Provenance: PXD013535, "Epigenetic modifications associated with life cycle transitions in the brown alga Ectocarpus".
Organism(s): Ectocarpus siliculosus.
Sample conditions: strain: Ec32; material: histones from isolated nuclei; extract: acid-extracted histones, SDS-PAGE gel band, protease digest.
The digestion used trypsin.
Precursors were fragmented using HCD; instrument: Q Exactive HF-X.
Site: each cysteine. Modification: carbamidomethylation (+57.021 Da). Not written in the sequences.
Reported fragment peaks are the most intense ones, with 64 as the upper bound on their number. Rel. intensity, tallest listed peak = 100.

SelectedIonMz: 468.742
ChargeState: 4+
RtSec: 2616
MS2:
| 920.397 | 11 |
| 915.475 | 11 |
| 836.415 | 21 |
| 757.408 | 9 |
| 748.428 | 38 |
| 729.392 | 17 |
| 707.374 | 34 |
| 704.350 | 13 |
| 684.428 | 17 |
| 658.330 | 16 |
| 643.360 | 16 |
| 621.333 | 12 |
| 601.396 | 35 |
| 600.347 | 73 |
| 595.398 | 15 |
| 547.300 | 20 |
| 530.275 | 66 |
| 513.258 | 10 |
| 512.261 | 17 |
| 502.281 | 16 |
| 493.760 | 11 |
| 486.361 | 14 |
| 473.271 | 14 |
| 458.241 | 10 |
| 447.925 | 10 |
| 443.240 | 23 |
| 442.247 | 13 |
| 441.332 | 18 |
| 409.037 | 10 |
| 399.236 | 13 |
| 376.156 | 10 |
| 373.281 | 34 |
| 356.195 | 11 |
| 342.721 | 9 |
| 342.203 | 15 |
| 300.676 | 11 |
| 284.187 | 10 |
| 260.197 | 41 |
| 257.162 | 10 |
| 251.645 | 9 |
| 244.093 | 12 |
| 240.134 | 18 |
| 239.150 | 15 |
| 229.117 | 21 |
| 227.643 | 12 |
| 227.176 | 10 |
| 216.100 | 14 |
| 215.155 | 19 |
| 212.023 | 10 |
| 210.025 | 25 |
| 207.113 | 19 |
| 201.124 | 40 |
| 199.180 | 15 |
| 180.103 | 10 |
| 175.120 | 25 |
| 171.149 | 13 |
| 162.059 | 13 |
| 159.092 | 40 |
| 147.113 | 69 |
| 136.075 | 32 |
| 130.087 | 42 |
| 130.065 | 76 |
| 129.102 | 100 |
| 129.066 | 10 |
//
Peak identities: [(175.12, "y1"), (600.35, "y5"), (300.68, "y5^2"), (729.39, "y6"), (915.48, "y7"), (458.24, "y7^2"), (493.76, "y8^2"), (399.24, "b3"), (530.28, "b4"), (643.36, "b5"), (757.41, "b6"), (356.20, "y6-H2O^2"), (512.26, "b4-H2O"), (513.26, "b4-NH3"), (502.28, "a4"), (159.09, "imm W")]
Ranking: {"LREMINEAWEPAKER": "99%"}
Modifications: none | Monoisotopic mass: 1870.9360 Da | Explained intensity: 25% | Bonds covered: 9 of 14 | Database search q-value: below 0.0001 | Source protein: Prokaryotic-type class I peptide chain release factors domain-containing protein (Esi_0010_0112, D8LC14) | Protein positions: 199-213 | Protein's organism: Ectocarpus siliculosus | Observed mass: 1870.939 Da | Residues whose order the peaks leave open: L1-E3, P11-E14
Likely co-fragmented peptide: KQWSQM(+15.99)DIIIK, charge 3, m/z 469.26; its peaks: y1 147.11, b2 257.16, y2 260.20, y3 373.28, b3 443.24, y5 601.40, b5 658.33, y6 748.43, b7 920.40